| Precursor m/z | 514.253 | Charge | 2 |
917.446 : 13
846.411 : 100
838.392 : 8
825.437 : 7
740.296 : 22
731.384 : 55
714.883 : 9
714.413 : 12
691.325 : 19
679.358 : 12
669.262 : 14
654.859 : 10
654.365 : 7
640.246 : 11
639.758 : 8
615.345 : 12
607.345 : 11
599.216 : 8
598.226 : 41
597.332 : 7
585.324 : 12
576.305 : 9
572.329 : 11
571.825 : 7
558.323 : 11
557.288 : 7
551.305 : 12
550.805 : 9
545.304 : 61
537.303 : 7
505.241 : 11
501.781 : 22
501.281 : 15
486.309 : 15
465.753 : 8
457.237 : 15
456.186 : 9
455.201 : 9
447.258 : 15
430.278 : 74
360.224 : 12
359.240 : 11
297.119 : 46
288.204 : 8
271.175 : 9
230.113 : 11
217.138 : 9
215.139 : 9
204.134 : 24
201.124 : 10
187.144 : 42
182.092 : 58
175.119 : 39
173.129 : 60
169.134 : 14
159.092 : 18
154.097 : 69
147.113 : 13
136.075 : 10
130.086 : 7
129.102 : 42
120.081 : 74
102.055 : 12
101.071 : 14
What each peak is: no assignments
Peptide call: unassigned

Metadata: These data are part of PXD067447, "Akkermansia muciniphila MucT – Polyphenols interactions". The sample was sourced from Akkermansia muciniphila ATCC BAA-835. Sample conditions: strain: MucT (ATCC BAA-835); material: cells; medium: basal medium; treatment: vehicle control; time: 21 h. Proteins were subjected to digestion with trypsin. The spectra come from Orbitrap Exploris 480, and fragmentation was by HCD.